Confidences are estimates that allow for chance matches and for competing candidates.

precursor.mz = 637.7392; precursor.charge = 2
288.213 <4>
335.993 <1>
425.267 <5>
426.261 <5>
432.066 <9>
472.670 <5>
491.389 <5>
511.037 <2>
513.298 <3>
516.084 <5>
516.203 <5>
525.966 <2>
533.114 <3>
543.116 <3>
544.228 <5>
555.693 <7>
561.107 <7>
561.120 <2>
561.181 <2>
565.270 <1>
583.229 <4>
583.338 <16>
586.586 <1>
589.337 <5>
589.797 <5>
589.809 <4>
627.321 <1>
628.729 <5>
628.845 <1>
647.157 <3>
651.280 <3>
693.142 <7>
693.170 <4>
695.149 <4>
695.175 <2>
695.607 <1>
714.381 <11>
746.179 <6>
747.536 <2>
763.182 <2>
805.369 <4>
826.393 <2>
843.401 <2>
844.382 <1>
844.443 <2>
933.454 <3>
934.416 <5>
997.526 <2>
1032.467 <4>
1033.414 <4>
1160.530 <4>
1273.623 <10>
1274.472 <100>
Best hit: S[+79.9663]ES[+79.9663]PVPQNEK
Assignment confidence: toss-up, 60%
Other possibilities: none close
Neutral mass: 1273.464 Da
Peak labels: 561.107: b4+, 628.729: prec-H2O++, 714.381: y6+, 1274.472: prec+

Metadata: Organism of origin: Homo sapiens. Sample conditions: strain: HEK293T; material: cell lysate; extract: TiO2 phosphopeptide enrichment. The sample was digested using trypsin.